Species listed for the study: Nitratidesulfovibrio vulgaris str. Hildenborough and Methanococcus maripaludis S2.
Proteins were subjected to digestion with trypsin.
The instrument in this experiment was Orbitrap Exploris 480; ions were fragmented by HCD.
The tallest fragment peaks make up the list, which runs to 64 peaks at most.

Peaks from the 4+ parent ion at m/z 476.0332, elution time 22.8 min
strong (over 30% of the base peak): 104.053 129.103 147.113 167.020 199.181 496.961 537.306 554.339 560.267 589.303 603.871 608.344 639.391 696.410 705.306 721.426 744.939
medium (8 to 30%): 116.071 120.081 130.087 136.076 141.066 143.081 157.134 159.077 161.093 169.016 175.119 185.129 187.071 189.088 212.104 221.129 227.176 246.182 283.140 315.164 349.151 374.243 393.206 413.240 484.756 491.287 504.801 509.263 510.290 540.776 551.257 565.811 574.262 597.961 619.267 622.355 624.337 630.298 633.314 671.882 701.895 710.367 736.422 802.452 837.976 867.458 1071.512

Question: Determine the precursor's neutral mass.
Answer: Using (m/z − 1.00728) × 4, the mass is 1900.104 Da.

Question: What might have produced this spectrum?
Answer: IIADPNAVVNRHEILVK
Estimated probability: 0.99
Close rivals: nothing close

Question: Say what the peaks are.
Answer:
129.103 y1-H2O
130.087 y1-NH3
147.113 y1
157.134 internal IA-CO
159.077 internal AD-CO
185.129 internal IA
187.071 internal AD
199.181 a2
212.104 internal PN
227.176 b2
246.182 y2
283.140 internal PNA
413.240 b4
496.961 y13^3+
504.801 y8^2+
510.290 b5
554.339 y9^2+
603.871 y10^2+
624.337 b6
639.391 y11^2+
696.410 y12^2+
721.426 y6-NH3
736.422 y13-NH3^2+
744.939 y13^2+
802.452 y14^2+
837.976 y15^2+
Probable second peptide in the scan: MKQDAMLAYNLK, 3+, precursor 475.92. Ions: y3 374.243, y4 537.306, y5 608.344, b6 705.306